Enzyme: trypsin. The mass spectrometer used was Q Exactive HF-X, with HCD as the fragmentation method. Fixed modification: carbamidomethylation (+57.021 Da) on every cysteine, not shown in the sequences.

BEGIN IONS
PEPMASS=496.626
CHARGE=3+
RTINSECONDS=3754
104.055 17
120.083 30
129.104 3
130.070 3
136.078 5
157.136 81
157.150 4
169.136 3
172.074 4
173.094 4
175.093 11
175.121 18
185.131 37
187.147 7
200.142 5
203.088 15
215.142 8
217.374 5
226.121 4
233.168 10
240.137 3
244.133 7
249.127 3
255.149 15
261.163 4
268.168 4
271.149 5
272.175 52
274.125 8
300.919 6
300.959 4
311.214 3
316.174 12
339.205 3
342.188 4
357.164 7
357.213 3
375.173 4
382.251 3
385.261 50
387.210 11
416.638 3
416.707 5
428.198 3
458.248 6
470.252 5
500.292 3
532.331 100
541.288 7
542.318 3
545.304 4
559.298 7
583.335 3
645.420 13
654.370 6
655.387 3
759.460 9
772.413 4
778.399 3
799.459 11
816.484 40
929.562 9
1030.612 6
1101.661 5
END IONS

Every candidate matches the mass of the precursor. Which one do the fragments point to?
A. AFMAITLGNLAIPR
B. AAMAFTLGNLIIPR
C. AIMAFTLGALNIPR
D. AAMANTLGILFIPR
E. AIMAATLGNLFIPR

Final answer: E, AIMAATLGNLFIPR.

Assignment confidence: 0.99
Assignments:
| m/z | ion |
|---|---|
| 104.055 | immonium M |
| 120.083 | immonium F |
| 157.136 | a(2) |
| 172.074 | GN internal |
| 173.094 | AT internal |
| 175.093 | MA-28 internal |
| 175.121 | y(1) |
| 185.131 | b(2) |
| 187.147 | TL-28 internal |
| 203.088 | MA internal |
| 215.142 | TL internal |
| 226.121 | AAT-18 internal |
| 233.168 | LF-28 internal |
| 244.133 | AAT internal |
| 255.149 | y(2)-17 |
| 261.163 | LF internal |
| 272.175 | y(2) |
| 274.125 | MAA internal |
| 316.174 | b(3) |
| 375.173 | MAAT internal |
| 385.261 | y(3) |
| 387.210 | b(4) |
| 458.248 | b(5) |
| 532.331 | y(4) |
| 541.288 | b(6)-18 |
| 559.298 | b(6) |
| 645.420 | y(5) |
| 654.370 | b(7)-18 |
| 759.460 | y(6) |
| 799.459 | y(7)-17 |
| 816.484 | y(7) |
| 929.562 | y(8) |
| 1030.612 | y(9) |
| 1101.661 | y(10) |